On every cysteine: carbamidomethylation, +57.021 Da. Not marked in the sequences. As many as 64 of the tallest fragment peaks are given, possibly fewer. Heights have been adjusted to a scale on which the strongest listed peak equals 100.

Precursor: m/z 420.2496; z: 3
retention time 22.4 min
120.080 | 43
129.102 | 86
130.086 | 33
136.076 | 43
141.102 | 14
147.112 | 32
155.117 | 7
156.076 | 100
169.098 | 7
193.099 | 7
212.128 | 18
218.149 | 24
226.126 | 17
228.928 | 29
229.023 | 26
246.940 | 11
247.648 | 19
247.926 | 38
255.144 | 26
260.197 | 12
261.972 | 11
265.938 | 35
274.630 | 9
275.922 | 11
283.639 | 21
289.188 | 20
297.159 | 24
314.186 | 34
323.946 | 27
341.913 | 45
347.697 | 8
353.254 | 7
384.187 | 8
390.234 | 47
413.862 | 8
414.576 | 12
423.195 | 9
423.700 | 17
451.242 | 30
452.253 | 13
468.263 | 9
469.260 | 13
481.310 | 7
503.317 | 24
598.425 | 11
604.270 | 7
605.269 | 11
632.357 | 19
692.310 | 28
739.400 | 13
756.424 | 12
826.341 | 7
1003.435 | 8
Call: KKIEQELTAAK
Est. probability: 0.99
Alternative assignments: none in contention
Cleavages seen: 8 of 10
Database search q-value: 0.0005
From protein: Charged multivesicular body protein 4b (CHMP4B, Q9H444)
Position in protein: 45-55
Protein's organism: Homo sapiens
Residues the ladder does not order: E4-Q5
Assigned peaks: y1 = 147.11, y2 = 218.15, y3 = 289.19, y4 = 390.23, y5 = 503.32, y6 = 632.36, y8³⁺ = 297.16, b2²⁺ = 129.10, b6 = 756.42, y1-NH3 = 130.09, b3-NH3 = 353.25, b4-H2O = 481.31, b6-NH3 = 739.40, parent-NH3³⁺ = 414.58

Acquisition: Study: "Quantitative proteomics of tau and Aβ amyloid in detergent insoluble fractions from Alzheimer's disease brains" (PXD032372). Sampled organism(s): Homo sapiens. Sarkosyl-insoluble pellets from frontal cortex of Alzheimer's disease brains were analysed by quantitative proteomics to measure amyloid-beta and tau peptides and their modifications. All runs are from AD brains; there is no control group. The sample: material: frontal cortex; clinical group: Alzheimer's disease. The protease used was Lys-N. MS instrument: Orbitrap Eclipse | fragmentation: HCD.